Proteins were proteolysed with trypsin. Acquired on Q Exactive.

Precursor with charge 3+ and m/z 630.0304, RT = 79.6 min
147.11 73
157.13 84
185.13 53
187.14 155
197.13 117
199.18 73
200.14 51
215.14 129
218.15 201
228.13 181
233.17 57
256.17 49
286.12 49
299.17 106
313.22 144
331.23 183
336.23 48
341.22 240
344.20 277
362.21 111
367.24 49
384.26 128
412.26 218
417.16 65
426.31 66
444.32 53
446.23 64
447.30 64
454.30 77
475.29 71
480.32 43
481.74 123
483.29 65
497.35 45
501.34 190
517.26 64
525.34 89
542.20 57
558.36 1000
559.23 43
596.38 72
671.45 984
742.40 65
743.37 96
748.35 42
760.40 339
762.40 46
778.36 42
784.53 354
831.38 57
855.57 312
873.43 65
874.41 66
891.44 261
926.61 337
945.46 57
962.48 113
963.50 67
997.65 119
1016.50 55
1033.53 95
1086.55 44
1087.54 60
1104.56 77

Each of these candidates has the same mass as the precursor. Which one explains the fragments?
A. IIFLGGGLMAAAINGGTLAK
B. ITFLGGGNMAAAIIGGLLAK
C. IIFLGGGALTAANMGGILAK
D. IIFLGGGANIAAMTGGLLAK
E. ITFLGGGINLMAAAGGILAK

ITFLGGGNMAAAIIGGLLAK (B). Matching the b and y ions to the spectrum gives 3 for A, 20 for B, 6 for C, 6 for D and 9 for E.

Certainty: 99%
Assigned peaks:
ion	m/z
y1	147.11
AI-CO internal	157.13
AI internal	185.13
a2	187.14
b2-H2O	197.13
y2-H2O	200.14
b2	215.14
y2	218.15
LGG internal	228.13
AAI internal	256.17
GGGN internal	286.12
y3-H2O	313.22
y3	331.23
y7^2	336.23
IIGG internal	341.22
b3-H2O	344.20
b3	362.21
y4-H2O	426.31
y4	444.32
a4	447.30
b4	475.29
y5	501.34
y6	558.36
y7	671.45
b8-H2O	742.40
b8-NH3	743.37
b8	760.40
y8	784.53
y9	855.57
b9-H2O	873.43
b9-NH3	874.41
b9	891.44
y10	926.61
b10-NH3	945.46
b10	962.48
y11	997.65
b11-NH3	1016.50
b11	1033.53
b12-H2O	1086.55
b12	1104.56